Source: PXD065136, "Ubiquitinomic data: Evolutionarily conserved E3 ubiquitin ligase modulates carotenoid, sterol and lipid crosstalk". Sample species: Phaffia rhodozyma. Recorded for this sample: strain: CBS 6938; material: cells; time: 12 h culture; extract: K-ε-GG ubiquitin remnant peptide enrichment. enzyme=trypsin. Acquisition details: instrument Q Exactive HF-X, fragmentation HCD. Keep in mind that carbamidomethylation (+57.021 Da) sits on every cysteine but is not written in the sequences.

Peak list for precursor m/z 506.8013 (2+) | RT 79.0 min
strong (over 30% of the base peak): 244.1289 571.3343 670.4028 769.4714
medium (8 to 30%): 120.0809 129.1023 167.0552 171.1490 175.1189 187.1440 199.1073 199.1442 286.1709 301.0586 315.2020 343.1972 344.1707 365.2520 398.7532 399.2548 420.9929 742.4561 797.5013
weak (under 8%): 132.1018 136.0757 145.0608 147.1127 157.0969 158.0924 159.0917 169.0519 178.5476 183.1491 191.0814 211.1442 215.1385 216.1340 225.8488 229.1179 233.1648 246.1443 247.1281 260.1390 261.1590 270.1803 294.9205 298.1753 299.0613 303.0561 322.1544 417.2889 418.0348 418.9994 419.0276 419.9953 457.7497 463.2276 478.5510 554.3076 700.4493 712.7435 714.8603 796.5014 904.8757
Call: SGVVVPIWR 99%
PTMs: none
Molecular formula: C48H77N13O11
Calculated mass: 1011.5866 Da
Explained intensity: 54%
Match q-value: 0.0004
Measured neutral mass: 1011.588 Da
Order not shown by the fragments: S1-G2, P6-W8
Peak annotations:
y1	175.1189
y4	571.3343
y4++	286.1709
y5	670.4028
y6	769.4714
b2	145.0608
b3	244.1289
b4	343.1972
y1-NH3	158.0924
y2-NH3	344.1707
y4-NH3	554.3076
a3	216.1340
a4	315.2020
internal GV-CO	129.1023
internal GV	157.0969
internal VV-CO	171.1490
internal PI-CO	183.1491
internal VV	199.1442
internal PI	211.1442
Imm-W	159.0917